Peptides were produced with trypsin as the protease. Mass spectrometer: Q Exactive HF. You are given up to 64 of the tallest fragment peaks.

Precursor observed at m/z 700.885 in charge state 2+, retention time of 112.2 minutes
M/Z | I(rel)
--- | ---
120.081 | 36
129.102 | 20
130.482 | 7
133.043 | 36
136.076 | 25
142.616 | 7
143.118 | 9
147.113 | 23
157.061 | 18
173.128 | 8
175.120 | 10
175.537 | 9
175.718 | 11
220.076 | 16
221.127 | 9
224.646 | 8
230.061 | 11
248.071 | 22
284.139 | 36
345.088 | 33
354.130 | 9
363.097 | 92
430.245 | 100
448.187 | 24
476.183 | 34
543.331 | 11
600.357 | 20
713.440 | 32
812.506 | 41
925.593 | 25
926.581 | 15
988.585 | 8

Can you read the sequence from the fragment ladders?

The precursor's neutral mass is 1399.755 Da, given m/z 700.885 and charge 2+.

y ladder, read from the C-terminal end, beginning with water plus a proton (19.018):
y1 147.113: +128.095 = K
y3 430.245: +283.132 = a gap that may be P + W (this step gives no order)
y4 543.331: +113.086 = L/I
y5 600.357: +57.026 = G
y6 713.440: +113.083 = L/I
y7 812.506: +99.066 = V
y8 925.593: +113.087 = L/I
From: last y ion; to: whole peptide (MH+); difference: 475.17 = a gap, not read here

Stepping through the b ions from the N-terminus, beginning from a proton (1.007):
b2 248.071: +247.064 = a gap that may be C(+57.02) + S (this step gives no order)
b3 363.097: +115.026 = D
b4 476.183: +113.086 = L/I

Sequence with mass gaps: {247.064}DLLVLGL{283.132}K. L is written for L/I.

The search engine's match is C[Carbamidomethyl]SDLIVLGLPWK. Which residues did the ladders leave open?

247.064: C[Carbamidomethyl]S, 247.063 by calculation
283.132: PW, 283.132 by calculation
The peptide's calculated mass is 1399.753 Da.

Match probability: 99%
Ion assignments: y1-H2O 129.102, a1 133.043, y1 147.113, a2 220.076, b2-H2O 230.061, b2 248.071, internal PW 284.139, b3-H2O 345.088, b3 363.097, y3 430.245, a4 448.187, b4 476.183, y4 543.331, y5 600.357, y6 713.440, y7 812.506, y8 925.593